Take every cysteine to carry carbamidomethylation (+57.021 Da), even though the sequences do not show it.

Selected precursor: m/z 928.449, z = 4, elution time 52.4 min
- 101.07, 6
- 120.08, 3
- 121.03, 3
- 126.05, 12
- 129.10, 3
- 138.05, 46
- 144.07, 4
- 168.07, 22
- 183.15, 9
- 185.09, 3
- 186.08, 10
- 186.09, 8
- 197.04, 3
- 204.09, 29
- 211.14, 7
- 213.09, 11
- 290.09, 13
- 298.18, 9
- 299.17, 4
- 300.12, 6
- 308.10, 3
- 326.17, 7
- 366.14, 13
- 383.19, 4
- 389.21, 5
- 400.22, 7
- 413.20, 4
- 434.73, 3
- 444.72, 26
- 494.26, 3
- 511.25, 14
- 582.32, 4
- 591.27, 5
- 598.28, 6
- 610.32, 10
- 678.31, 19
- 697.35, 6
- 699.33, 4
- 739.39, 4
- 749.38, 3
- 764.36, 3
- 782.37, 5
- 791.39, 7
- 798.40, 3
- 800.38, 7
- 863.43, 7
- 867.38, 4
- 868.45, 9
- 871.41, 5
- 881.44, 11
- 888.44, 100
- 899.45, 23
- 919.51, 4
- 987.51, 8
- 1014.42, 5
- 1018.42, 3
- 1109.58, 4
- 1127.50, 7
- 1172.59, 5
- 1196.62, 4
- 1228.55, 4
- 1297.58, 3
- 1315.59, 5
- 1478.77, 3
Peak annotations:
ion	m/z
y3 +NQK	389.21
y5 +SD	591.27
y6 +S	678.31
y7 +L	791.39
y8 +P	888.44
y8^2+	444.72
y9 +V	987.51
y9^2+	494.26
y11 +GQ	1172.59
y14^2+ +PDL	749.38
b8	800.38
b9 +V	899.45
b11 +PL	1109.58
b12 +S	1196.62
y1-H2O	129.10
y8-NH3	871.41
b2-H2O	185.09
b8-H2O	782.37
b9-H2O	881.44
int. PL-CO	183.15
int. GQ	186.09
int. PL	211.14
int. PD	213.09
int. PLS	298.18
int. LGQ	299.17
int. SPD	300.12
int. PDL	326.17
int. PDLG	383.19
int. SPDL	413.20
int. PDLGQ	511.25
int. PDLGQV	610.32
Imm-Q	101.07
First choice: TTSPDLGQVPLSPDDNQM[Oxidation]ITSPDLGQVPLSSDNQK
Match probability: 0.90
Not ruled out: -
Monoisotopic mass: 3709.7629 Da
Intensity explained: 58%
Species: Mus musculus
Observed mass: 3709.767 Da

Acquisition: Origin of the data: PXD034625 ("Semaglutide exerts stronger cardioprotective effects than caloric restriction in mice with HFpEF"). Organism: Mus musculus. Sample conditions: material: blood plasma. The digest was prepared with trypsin. Precursor fragmentation: HCD.